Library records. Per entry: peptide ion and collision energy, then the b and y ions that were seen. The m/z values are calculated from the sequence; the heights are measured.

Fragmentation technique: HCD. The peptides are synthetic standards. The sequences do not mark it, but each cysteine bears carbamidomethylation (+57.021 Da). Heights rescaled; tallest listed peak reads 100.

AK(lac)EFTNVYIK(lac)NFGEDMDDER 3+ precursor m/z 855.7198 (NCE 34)
175.119 24 y1
272.160 33 b2
304.162 82 y2
401.203 25 b3
419.188 24 y3
534.215 11 y4
548.271 6 b4
665.256 34 y5
714.291 5 y11²⁺
763.362 19 b6
780.283 31 y6
862.430 49 b7
909.325 14 y7
966.347 100 y8
1025.494 13 b8
1113.415 44 y9
1138.578 9 b9
1227.458 61 y10
1427.574 37 y11
1540.658 13 y12

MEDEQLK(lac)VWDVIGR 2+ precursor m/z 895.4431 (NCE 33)
175.119 16 y1
232.140 31 y2
261.090 22 b2
345.224 21 y3
376.117 25 b3
444.293 46 y4
505.160 11 b4
559.320 29 y5
633.218 11 b5
643.367 2 y10²⁺
745.399 88 y6
746.303 9 b6
844.468 91 y7
946.419 6 b7
1044.584 100 y8
1157.668 63 y9
1285.726 23 y10
1414.769 9 y11
1529.796 15 y12
1658.838 2 y13

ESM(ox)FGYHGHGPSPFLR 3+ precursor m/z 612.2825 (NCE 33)
175.119 29 y1
217.082 8 b2
266.666 4 y4²⁺
288.203 5 y2
310.182 2 y5²⁺
358.708 8 y6²⁺
364.117 7 b3
387.219 3 y7²⁺
435.271 4 y3
455.748 19 y8²⁺
484.259 15 y9²⁺
532.324 44 y4
552.789 43 y10²⁺
619.356 24 y5
634.320 13 y11²⁺
662.831 75 y12²⁺
716.409 51 y6
736.365 59 y13²⁺
773.430 100 y7
809.883 6 y14²⁺
853.399 4 y15²⁺
910.489 29 y8
967.511 44 y9
1104.570 6 y10

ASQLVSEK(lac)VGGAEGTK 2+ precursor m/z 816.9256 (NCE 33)
147.113 75 y1
159.076 11 b2
287.135 91 b3
305.182 24 y3
400.219 67 b4
434.225 17 y4
499.287 14 b5
619.305 100 y7
718.373 31 y8
918.489 25 y9
1047.532 19 y10
1134.564 86 y11
1233.632 36 y12

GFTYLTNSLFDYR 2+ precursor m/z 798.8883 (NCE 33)
175.119 100 y1
205.097 16 b2
306.145 29 b3
338.182 89 y2
600.278 8 y4
800.394 14 y6
914.437 28 y7
1015.484 64 y8
1128.568 32 y9
1291.632 17 y10

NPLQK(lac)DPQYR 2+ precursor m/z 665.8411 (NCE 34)
175.119 9 y1
212.103 10 b2
325.187 16 b3
338.182 4 y2
453.246 4 b4
466.241 2 y3
503.751 2 y7²⁺
560.293 1 y8²⁺
563.294 100 y4
608.820 9 y9²⁺
653.362 1 b5
678.321 18 y5
768.389 2 b6
878.437 30 y6
1006.495 44 y7
1119.579 15 y8
1216.632 1 y9

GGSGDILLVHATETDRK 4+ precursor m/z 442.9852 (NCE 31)
115.050 36 b2
147.113 60 y1
152.111 22 y2²⁺
202.082 22 b3
209.624 3 y3²⁺
303.214 15 y2
319.830 8 y8³⁺
374.131 5 b5
375.193 8 y6²⁺
390.547 5 y10³⁺
428.242 56 y11³⁺
479.241 60 y8²⁺
487.215 4 b6
510.777 5 b11²⁺
519.289 22 y4
528.775 52 y9²⁺
561.301 7 b12²⁺
585.317 100 y10²⁺
600.299 1 b7
641.859 81 y11²⁺
698.401 21 y12²⁺
713.383 3 b8
749.379 20 y6
755.915 9 y13²⁺
820.416 31 y7
1056.543 5 y9

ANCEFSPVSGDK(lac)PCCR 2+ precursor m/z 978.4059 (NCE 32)
175.119 100 y1
186.087 66 b2
475.161 14 b4
526.218 6 y8²⁺
741.329 31 y12²⁺
964.398 22 y7
1049.436 14 b10
1610.694 9 y13

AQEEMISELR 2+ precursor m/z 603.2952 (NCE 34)
175.119 100 y1
200.103 70 b2
288.203 27 y2
329.146 15 b3
417.246 8 y3
439.226 11 y7²⁺
504.278 33 y4
617.362 21 y5
748.402 26 y6
877.445 23 y7
1006.487 26 y8

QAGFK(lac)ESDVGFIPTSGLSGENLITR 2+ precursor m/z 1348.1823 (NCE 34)
175.119 9 y1
257.124 4 b3
404.193 9 b4
889.474 5 y8
1059.579 5 y10
1344.712 100 y13
1457.796 10 y14
1661.886 19 y16